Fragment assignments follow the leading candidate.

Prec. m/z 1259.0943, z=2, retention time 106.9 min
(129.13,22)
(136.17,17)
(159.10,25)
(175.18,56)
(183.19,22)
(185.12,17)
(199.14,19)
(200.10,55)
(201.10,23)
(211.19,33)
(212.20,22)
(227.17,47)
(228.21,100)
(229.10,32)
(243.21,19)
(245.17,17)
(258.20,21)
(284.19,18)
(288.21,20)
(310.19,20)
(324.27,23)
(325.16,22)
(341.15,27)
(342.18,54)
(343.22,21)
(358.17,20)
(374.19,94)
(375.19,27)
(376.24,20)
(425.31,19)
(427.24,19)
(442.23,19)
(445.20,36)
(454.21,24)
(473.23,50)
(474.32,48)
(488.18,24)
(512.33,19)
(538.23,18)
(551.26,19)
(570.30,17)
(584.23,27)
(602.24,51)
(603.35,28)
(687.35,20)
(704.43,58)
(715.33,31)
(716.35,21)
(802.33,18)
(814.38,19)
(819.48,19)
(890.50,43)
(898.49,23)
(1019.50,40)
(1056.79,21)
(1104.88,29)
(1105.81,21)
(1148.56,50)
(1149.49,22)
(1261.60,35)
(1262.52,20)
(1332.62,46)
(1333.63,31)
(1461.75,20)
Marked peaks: 159.10: W immonium, 175.18: y1, 200.10: a2, 211.19: b2-17, 228.21: b2, 288.21: y2, 324.27: b3-18, 342.18: b3, 474.32: y3, 551.26: b5-17, 603.35: y4, 687.35: a6 or y5-17, 704.43: y5, 715.33: b6, 802.33: y6-17, 814.38: b7, 819.48: y6, 890.50: y7, 1019.50: y8, 1148.56: y9, 1149.49: y9 iso1, 1261.60: y10, 1262.52: y10 iso1, 1332.62: y11, 1333.63: y11 iso1, 1461.75: y12
Possible peptides:
#1 NLNPEM(ox)VEIEALEEADTEWLR	very strong, 99%
Chemical formula: C108H169N27O40S | Precursor error: -0.0 ppm | Cleavages seen: 16 of 20 | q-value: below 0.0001 | Order not shown by the fragments: N1-L2, P4-M6, E8-I9

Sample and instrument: The sample under study is from Mycolicibacterium smegmatis. Recorded for this sample: material: whole cells; medium: Middlebrook 7H9; time: mid-exponential phase (OD600 0.8); genotype: wild type. Digestion enzyme: trypsin. Instrument used: Orbitrap Fusion. Expect fragment mass errors of up to 0.5 m/z.